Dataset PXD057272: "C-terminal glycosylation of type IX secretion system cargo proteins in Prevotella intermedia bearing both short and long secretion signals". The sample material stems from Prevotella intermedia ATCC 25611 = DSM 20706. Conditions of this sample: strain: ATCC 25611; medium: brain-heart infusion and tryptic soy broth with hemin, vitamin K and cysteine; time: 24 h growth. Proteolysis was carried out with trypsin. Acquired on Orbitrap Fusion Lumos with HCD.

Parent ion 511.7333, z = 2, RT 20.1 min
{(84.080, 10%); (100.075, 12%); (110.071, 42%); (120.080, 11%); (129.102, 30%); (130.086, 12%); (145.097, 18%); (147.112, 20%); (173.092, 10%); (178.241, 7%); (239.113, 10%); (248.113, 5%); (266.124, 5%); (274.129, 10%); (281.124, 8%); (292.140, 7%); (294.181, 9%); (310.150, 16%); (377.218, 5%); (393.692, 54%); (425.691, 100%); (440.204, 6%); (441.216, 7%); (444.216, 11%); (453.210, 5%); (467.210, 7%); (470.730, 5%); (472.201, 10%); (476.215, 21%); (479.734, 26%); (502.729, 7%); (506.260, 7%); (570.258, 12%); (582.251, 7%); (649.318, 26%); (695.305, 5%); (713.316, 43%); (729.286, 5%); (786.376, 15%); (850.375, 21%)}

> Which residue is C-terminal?
Lysine, symbol K.

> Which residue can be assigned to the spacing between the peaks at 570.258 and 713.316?
The peaks are 143.058 apart, matching glutamate (E) with methylation with residue mass 143.058.

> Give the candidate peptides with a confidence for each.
{"ATHE(+14.02)EM(+15.99)FK": "highly likely"}

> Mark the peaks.
y1 147.112 | y2 294.181 | y3 441.216 | y4 570.258 | y5 713.316 | y6 850.375 | y6^2 425.691 | y7^2 476.215 | b2 173.092 | b3 310.150 | b4 453.210 | b5 582.251 | b6 729.286 | y1-H2O 129.102 | y1-NH3 130.086 | y3-CH4SO 377.218 | y4-CH4SO 506.260 | y5-CH4SO 649.318 | y5-H2O 695.305 | y6-CH4SO 786.376 | y6-CH4SO^2 393.692 | y7-CH4SO^2 444.216 | y7-H2O^2 467.210 | b3-H2O 292.140 | a2 145.097 | precursor-CH4SO^2 479.734 | precursor-H2O^2 502.729 | int. TH 239.113 | int. HE(+14.02) 281.124 | Imm-K-NH3 84.080 | Imm-H 110.071 | Imm-F 120.080

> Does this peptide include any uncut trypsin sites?
There are none.

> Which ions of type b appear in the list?
b2, b3, b4, b5 and b6.